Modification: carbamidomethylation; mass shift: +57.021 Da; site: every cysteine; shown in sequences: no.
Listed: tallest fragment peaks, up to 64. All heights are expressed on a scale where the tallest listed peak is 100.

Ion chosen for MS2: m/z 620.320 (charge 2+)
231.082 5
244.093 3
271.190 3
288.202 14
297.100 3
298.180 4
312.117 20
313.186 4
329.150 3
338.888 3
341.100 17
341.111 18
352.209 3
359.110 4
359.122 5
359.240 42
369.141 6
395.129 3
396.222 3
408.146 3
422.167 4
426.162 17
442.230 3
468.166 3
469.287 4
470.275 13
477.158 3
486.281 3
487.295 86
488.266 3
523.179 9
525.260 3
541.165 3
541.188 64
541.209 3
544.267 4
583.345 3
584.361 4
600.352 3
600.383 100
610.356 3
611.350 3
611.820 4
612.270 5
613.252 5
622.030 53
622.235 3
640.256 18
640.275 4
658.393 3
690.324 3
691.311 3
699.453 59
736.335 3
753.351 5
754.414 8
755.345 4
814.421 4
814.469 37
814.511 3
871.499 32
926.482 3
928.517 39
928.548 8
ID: [Gln->pyro-Glu]-QAEGGDVIQALR 99%
Mods: cyclisation to pyroglutamate on the N-terminus
Elemental formula: C52H86N16O19
Calculated monoisotopic mass: 1238.6255 Da
Bond coverage: 8 of 11
Measured neutral mass: 1238.625 Da
Residues the ladder does not order: Q1-E3, L11-R12
Labelled peaks:
- 244.093: EGG internal
- 288.202: y2
- 312.117: b3
- 313.186: IQA internal
- 359.122: EGGD internal
- 359.240: y3
- 369.141: b4
- 408.146: b5-18
- 426.162: b5
- 469.287: y4-18
- 470.275: y4-17
- 487.295: y4
- 523.179: b6-18
- 541.188: b6
- 600.383: y5
- 640.256: b7
- 699.453: y6
- 753.351: b8
- 814.469: y7
- 871.499: y8
- 928.517: y9

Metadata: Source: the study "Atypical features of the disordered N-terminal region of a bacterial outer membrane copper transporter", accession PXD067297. Sample source (organism): Caulobacter vibrioides NA1000. Recorded for this sample: strain: NA1000; medium: PYE. The protease here was trypsin. The instrument used was timsTOF Pro.